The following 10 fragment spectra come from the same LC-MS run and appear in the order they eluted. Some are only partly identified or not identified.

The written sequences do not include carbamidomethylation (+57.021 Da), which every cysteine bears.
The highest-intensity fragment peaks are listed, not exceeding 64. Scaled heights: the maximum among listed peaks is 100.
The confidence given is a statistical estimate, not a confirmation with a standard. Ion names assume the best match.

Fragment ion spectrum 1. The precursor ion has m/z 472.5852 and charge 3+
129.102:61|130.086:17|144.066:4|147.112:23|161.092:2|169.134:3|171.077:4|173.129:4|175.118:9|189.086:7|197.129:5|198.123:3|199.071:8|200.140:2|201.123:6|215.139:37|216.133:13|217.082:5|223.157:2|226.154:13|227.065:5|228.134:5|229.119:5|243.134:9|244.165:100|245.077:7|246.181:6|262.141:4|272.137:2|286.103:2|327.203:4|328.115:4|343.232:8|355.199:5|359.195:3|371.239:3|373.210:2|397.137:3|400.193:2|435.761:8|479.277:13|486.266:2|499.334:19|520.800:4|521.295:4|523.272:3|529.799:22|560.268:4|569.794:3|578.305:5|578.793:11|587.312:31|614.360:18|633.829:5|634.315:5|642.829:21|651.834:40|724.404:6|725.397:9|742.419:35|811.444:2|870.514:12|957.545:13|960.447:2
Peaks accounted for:
m/z 129.102: y1-H2O
m/z 130.086: y1-NH3
m/z 147.112: y1
m/z 161.092: TS-CO internal
m/z 169.134: PV-CO internal
m/z 171.077: TS-H2O internal
m/z 189.086: TS internal
m/z 197.129: PV internal
m/z 198.123: SK-H2O internal
m/z 199.071: DT-H2O internal
m/z 215.139: a2
m/z 216.133: SK internal
m/z 217.082: DT internal
m/z 227.065: ED-H2O internal
m/z 243.134: b2
m/z 245.077: ED internal
m/z 246.181: y2
m/z 272.137: DR internal
m/z 343.232: y3
m/z 400.193: QDR internal
m/z 435.761: y7++
m/z 479.277: y8++
m/z 499.334: y4
m/z 520.800: y9-H2O++
m/z 529.799: y9++
m/z 578.305: y10-H2O++
m/z 587.312: y10++
m/z 614.360: y5
m/z 642.829: y11-H2O++
m/z 651.834: y11++
m/z 724.404: y6-H2O
m/z 725.397: y6-NH3
m/z 742.419: y6
m/z 870.514: y7
m/z 957.545: y8
Match: IEDTSKQDRPVK
Estimated probability: 99%
Runners-up: none found
Precursor error: -5.5 ppm; Explained intensity: 69%; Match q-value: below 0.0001; From protein: Protein disulfide-isomerase-like protein of the testis (Pdilt, Q9DAN1); Species: Mus musculus

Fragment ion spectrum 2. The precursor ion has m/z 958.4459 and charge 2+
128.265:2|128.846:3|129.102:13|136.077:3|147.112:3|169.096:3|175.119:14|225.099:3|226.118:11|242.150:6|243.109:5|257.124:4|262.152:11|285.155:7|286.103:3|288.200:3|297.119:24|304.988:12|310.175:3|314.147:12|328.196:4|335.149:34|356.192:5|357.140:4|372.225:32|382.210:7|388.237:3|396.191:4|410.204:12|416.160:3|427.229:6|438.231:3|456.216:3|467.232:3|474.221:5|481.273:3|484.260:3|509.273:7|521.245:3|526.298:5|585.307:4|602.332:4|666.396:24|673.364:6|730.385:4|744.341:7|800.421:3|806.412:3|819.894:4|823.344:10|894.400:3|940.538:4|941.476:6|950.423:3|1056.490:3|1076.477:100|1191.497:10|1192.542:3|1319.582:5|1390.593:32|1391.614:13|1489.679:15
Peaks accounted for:
m/z 175.119: y1
m/z 242.150: AAV internal
m/z 243.109: GNA internal
m/z 257.124: NAA internal
m/z 285.155: b3
m/z 314.147: GNAA internal
m/z 328.196: a4
m/z 335.149: y2
m/z 356.192: b4
m/z 382.210: PGVQ internal
m/z 410.204: b5-NH3
m/z 427.229: b5
m/z 509.273: b6-NH3
m/z 526.298: b6
m/z 823.344: y7
m/z 1076.477: y10
m/z 1191.497: y11
m/z 1390.593: y13
m/z 1489.679: y14
Match: LGNAAVAQDPGVQTSGDCR
Estimated probability: 99%
Runners-up: none found
Precursor error: -4.2 ppm; Explained intensity: 52%; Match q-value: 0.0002; From protein: Terminal uridylyltransferase 7 (Tut7, Q5BLK4); Species: Mus musculus

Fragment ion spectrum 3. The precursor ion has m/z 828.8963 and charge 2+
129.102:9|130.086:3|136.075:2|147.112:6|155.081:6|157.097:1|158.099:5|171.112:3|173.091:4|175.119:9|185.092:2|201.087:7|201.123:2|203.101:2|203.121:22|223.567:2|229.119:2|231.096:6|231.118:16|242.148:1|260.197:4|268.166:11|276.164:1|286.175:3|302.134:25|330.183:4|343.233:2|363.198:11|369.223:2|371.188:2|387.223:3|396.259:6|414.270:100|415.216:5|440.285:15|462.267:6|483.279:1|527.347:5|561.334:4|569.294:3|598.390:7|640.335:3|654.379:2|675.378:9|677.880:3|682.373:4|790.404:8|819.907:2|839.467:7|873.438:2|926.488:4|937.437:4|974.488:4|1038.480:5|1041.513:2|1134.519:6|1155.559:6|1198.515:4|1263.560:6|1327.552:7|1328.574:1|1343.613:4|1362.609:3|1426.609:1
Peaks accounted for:
m/z 129.102: y1-H2O
m/z 130.086: y1-NH3
m/z 147.112: y1
m/z 173.091: a2
m/z 201.087: b2
m/z 286.175: a3
m/z 343.233: y3
m/z 371.188: b4
m/z 440.285: y4
m/z 839.467: y8
m/z 926.488: y9
m/z 1041.513: y10
m/z 1155.559: y11
m/z 1343.613: y13
Match: AELGMNDSPSQSPPVK
Estimated probability: 99%
Runners-up: none found
Precursor error: -2.7 ppm; Explained intensity: 17%; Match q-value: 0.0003

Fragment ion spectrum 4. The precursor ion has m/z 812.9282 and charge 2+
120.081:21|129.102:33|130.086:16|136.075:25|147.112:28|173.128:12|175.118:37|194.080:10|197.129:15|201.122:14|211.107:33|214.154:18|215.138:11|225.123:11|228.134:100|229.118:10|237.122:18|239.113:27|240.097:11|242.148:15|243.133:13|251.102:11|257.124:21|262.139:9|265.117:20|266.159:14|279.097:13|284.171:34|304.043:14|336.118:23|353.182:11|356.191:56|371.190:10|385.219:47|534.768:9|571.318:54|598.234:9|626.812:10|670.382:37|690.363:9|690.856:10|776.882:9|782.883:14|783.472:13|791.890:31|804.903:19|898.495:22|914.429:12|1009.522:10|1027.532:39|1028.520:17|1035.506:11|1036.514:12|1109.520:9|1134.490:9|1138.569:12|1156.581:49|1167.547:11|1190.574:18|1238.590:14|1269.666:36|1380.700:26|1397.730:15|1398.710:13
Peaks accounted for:
m/z 129.102: y1-H2O
m/z 130.086: y1-NH3
m/z 147.112: y1
m/z 173.128: VT-CO internal
m/z 201.122: VT internal
m/z 211.107: b2-NH3
m/z 214.154: QL-CO internal
m/z 215.138: LE-CO internal
m/z 225.123: LE-H2O internal
m/z 228.134: b2
m/z 229.118: DI internal
m/z 239.113: TH internal
m/z 242.148: QL internal
m/z 243.133: LE internal
m/z 257.124: QQ internal
m/z 266.159: y2-H2O
m/z 284.171: y2
m/z 353.182: QLE-H2O internal
m/z 356.191: b3
m/z 371.190: QLE internal
m/z 385.219: y3
m/z 571.318: y5
m/z 670.382: y6
m/z 690.363: y12-H2O++
m/z 690.856: y12-NH3++
m/z 783.472: y7
m/z 898.495: y8
m/z 1009.522: y9-H2O
m/z 1027.532: y9
m/z 1138.569: y10-H2O
m/z 1156.581: y10
m/z 1269.666: y11
m/z 1380.700: y12-NH3
m/z 1397.730: y12
Match: VQQLEEDIVSVTHK
Estimated probability: 99%
Runners-up: none found
Precursor error: -3.0 ppm; Explained intensity: 66%; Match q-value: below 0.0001; From protein: Tax1-binding protein 1 homolog (Tax1bp1, Q3UKC1); Species: Mus musculus

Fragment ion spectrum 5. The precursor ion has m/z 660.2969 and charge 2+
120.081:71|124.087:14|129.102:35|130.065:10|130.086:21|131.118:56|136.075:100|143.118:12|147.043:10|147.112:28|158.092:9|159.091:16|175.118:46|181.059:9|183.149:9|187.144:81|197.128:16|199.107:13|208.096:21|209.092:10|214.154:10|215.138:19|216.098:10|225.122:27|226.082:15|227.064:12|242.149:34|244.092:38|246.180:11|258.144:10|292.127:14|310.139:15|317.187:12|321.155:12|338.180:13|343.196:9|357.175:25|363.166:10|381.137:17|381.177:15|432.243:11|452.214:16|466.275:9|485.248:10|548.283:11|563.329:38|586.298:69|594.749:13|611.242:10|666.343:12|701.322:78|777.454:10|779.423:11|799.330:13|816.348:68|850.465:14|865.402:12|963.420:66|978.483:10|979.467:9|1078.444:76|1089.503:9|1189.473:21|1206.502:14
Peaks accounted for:
m/z 120.081: imm F
m/z 136.075: imm Y
m/z 158.092: y1-NH3
m/z 175.118: y1
m/z 214.154: a2
m/z 225.122: b2-NH3
m/z 242.149: b2
m/z 357.175: b3
m/z 799.330: y6-NH3
m/z 816.348: y6
m/z 963.420: y7
m/z 1078.444: y8
Match: QLDFTYEM(+15.99)TR
Estimated probability: 80%
Runners-up: LQDFTYEM(+15.99)TR 10%

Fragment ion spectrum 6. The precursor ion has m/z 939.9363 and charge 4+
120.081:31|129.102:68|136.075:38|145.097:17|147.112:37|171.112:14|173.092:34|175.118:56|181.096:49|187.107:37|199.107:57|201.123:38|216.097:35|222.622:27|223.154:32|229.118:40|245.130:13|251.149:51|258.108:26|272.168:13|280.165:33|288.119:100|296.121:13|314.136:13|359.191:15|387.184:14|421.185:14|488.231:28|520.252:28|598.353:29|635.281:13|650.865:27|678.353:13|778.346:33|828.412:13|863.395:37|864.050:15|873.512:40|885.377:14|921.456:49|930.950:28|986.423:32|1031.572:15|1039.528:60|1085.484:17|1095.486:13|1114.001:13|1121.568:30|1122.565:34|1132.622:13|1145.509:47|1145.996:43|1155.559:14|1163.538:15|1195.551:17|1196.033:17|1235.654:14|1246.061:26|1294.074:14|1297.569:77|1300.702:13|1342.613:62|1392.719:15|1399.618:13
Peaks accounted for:
m/z 129.102: y1-H2O
m/z 145.097: a2
m/z 147.112: y1
m/z 173.092: b2
m/z 216.097: SAG internal
m/z 288.119: b3
m/z 296.121: SPE-H2O internal
m/z 314.136: SPE internal
m/z 359.191: a4
m/z 387.184: b4
m/z 520.252: PHTSP internal
m/z 650.865: y14++
m/z 873.512: y9
m/z 1031.572: y11
m/z 1039.528: y21++
m/z 1132.622: y12
m/z 1195.551: y35+++
m/z 1300.702: y14
m/z 1399.618: y28++
Match: TADVSQMLLCSADDGDPHTSPEEPATSAGATVVGNKK
Estimated probability: 90%
Runners-up: none found
Precursor error: -2.5 ppm; Explained intensity: 30%; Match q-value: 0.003; From protein: Taf7l2 (Taf7l2, Q3V063); Species: Mus musculus

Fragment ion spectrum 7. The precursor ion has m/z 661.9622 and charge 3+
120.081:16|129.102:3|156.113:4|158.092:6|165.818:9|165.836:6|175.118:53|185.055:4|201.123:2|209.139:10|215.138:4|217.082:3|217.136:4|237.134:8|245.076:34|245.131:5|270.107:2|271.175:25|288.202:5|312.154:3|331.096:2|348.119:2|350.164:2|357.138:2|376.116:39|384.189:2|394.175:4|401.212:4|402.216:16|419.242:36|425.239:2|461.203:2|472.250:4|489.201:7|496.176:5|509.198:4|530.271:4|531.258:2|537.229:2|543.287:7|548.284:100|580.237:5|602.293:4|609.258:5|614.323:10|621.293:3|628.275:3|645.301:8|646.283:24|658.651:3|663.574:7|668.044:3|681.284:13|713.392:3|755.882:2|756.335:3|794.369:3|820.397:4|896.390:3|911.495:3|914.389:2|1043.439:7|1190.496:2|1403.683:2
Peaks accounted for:
m/z 120.081: imm F
m/z 129.102: y1-H2O
m/z 394.175: y3
m/z 496.176: b4
m/z 509.198: y4
m/z 580.237: y5
m/z 609.258: b5
m/z 681.284: y6
m/z 756.335: b6
m/z 794.369: y7
m/z 896.390: b8-H2O
m/z 914.389: b8
m/z 1043.439: b9
m/z 1190.496: b10
Match: DNEHIFSAEFITADCSK
Estimated probability: 90%
Runners-up: none found
Precursor error: -1.6 ppm; Explained intensity: 13%; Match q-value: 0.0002; From protein: mRNA cap guanine-N(7) methyltransferase (Rnmt, Q9D0L8); Species: Mus musculus
Likely co-fragmented peptide: ELSLLCPGDSPTVAAAPER, 3+, precursor 661.66. Ions: y1 175.118, y3 401.212, y4 472.250, y5 543.287, y6 614.323, y7 713.392, y9 911.495

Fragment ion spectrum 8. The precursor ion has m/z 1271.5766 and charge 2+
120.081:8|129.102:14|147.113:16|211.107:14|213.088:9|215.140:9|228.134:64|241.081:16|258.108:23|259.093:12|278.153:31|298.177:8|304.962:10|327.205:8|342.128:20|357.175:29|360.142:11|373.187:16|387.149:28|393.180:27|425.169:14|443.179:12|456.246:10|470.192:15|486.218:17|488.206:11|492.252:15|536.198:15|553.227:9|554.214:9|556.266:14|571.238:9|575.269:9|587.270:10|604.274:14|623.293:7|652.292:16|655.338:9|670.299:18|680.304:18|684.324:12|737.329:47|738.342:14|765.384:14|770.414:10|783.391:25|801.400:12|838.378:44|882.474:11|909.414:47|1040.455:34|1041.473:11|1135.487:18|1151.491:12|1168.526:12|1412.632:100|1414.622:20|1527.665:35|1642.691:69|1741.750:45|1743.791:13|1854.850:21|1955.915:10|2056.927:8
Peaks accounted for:
m/z 120.081: imm F
m/z 129.102: y1-H2O
m/z 147.113: y1
m/z 211.107: b2-NH3
m/z 213.088: DP internal
m/z 215.140: TL internal
m/z 228.134: b2
m/z 241.081: EE-H2O internal
m/z 258.108: QE internal
m/z 259.093: EE internal
m/z 278.153: y2
m/z 342.128: EET-H2O internal
m/z 357.175: b3
m/z 360.142: EET internal
m/z 373.187: PFQ internal
m/z 387.149: QEE internal
m/z 393.180: y3
m/z 486.218: b4
m/z 492.252: y4
m/z 587.270: b5
m/z 623.293: y5
m/z 670.299: b6-H2O
m/z 680.304: y6
m/z 737.329: y7
m/z 783.391: b7-H2O
m/z 801.400: b7
m/z 838.378: y8
m/z 909.414: y9
m/z 1040.455: y10
m/z 1151.491: y11-NH3
m/z 1168.526: y11
m/z 1412.632: y13
m/z 1527.665: y14
m/z 1642.691: y15
m/z 1741.750: y16
m/z 1854.850: y17
m/z 2056.927: y19
Match: VQEETTLVDDPFQMATGGMVDMK
Estimated probability: 99%
Runners-up: none found
Precursor error: -2.0 ppm; Explained intensity: 74%; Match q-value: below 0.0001; From protein: Splicing factor C9orf78 homolog (Q3TQI7); Species: Mus musculus

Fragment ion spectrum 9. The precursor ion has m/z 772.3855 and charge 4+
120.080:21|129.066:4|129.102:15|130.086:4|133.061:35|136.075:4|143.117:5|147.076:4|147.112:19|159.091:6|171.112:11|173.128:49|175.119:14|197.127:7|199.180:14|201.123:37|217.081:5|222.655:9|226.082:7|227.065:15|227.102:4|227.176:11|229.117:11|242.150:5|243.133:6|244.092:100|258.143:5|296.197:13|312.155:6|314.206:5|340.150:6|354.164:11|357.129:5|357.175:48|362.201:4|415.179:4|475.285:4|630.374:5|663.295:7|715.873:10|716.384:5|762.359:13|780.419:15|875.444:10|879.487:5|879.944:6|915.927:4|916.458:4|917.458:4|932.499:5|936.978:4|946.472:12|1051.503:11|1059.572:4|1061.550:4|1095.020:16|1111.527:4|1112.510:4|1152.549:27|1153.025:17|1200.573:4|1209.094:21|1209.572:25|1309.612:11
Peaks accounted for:
m/z 136.075: imm Y
m/z 175.119: y1
m/z 226.082: b2-H2O
m/z 227.065: b2-NH3
m/z 244.092: b2
m/z 296.197: LIS-H2O internal
m/z 314.206: LIS internal
m/z 340.150: b3-NH3
m/z 357.175: b3
m/z 715.873: y11++
m/z 780.419: y6
m/z 879.487: y7
m/z 879.944: y14++
m/z 1051.503: y17++
m/z 1095.020: y18++
m/z 1152.549: y19++
m/z 1200.573: y20-NH3++
m/z 1209.094: y20++
Match: DQLISILDSDDLNVDREEHVYESIIR
Estimated probability: 90%
Runners-up: none found
Precursor error: -2.4 ppm; Explained intensity: 41%; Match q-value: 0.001; From protein: Kelch repeat and BTB domain-containing protein 8 (Kbtbd8, Q3UQV5); Species: Mus musculus

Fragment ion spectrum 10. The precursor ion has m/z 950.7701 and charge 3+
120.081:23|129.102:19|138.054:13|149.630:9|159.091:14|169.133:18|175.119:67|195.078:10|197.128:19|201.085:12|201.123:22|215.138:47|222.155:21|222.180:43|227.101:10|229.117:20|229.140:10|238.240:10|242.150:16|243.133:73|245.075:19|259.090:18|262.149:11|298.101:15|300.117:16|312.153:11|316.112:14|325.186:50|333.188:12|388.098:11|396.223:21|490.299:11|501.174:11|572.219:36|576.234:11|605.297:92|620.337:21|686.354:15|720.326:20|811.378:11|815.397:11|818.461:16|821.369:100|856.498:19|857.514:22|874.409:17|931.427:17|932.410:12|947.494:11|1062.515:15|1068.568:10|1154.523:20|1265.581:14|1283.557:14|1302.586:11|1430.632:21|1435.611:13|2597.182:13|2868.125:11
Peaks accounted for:
m/z 159.091: imm W
m/z 169.133: PV-CO internal
m/z 175.119: y1
m/z 197.128: PV internal
m/z 201.085: EA internal
m/z 201.123: DL-CO internal
m/z 215.138: a2
m/z 229.117: DL internal
m/z 242.150: LQ internal
m/z 243.133: b2
m/z 245.075: ED internal
m/z 262.149: y2
m/z 298.101: EAD-H2O internal
m/z 316.112: EAD internal
m/z 325.186: PVQ internal
m/z 333.188: y3
m/z 396.223: PVQA internal
m/z 605.297: y6
m/z 620.337: b6-H2O
m/z 720.326: y7
m/z 821.369: y8
m/z 931.427: y9-H2O
m/z 932.410: y17++
m/z 1062.515: y10
m/z 1302.586: b11
m/z 1435.611: y13
Match: ELPVQAYWEADLEDELQTDGSQASR
Estimated probability: 90%
Runners-up: none found
Precursor error: -3.7 ppm; Explained intensity: 59%; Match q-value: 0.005; From protein: BH3-interacting domain death agonist (Bid, P70444); Species: Mus musculus

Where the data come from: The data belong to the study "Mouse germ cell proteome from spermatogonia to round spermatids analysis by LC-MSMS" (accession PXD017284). The sample is from Mus musculus. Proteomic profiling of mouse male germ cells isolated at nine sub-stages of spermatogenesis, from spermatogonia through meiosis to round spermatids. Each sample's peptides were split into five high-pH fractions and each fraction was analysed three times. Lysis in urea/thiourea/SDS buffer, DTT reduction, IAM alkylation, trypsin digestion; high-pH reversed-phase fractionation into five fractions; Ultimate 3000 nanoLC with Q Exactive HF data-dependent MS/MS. Sample details: material: male germ cells; time: round spermatids; fraction: fraction 1. The proteins underwent trypsin digestion. Instrument and fragmentation method: Q Exactive HF, HCD.